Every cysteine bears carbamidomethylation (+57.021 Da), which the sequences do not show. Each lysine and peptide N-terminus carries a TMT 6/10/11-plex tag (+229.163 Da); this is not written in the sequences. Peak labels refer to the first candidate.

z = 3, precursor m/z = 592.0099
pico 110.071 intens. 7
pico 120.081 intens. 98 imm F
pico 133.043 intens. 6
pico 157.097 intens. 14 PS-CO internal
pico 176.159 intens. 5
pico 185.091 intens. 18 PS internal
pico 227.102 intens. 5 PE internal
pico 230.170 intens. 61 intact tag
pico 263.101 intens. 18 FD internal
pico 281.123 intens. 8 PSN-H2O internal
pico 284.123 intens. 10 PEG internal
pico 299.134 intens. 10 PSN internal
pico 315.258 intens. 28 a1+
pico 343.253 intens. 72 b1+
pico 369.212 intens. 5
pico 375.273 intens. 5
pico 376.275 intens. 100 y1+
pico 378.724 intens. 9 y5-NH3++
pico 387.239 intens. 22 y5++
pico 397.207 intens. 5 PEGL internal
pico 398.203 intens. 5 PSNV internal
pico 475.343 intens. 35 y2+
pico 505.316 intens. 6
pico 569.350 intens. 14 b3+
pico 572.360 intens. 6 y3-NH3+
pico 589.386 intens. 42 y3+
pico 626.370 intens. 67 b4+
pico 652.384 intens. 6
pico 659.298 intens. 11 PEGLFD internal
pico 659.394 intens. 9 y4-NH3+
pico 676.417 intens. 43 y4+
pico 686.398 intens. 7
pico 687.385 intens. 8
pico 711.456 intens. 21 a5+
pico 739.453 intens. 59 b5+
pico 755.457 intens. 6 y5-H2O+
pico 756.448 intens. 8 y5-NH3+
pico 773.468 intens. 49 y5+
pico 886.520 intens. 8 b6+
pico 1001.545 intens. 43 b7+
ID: IPEGLFDPSNVK
Certainty: near certain, 99%
PTMs: only the fixed ones
Calculated mass: 1773.0078 Da
Bonds covered: 10 of 11
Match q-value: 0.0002
Protein match: Actin like 6A (ACTL6A, A0A8V0YYJ9)
Position in protein: 296-307
Protein's organism: Gallus gallus
Measured neutral mass: 1773.008 Da
Residues the ladder does not order: P2-E3

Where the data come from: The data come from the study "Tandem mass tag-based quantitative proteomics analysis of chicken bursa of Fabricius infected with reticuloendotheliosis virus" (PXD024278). Organism: Gallus gallus. Sample conditions: strain: specific-pathogen-free chicken; material: bursa of Fabricius; fraction: 5. Proteolysis: trypsin. The instrument was Q Exactive Plus, and the fragmentation method was HCD.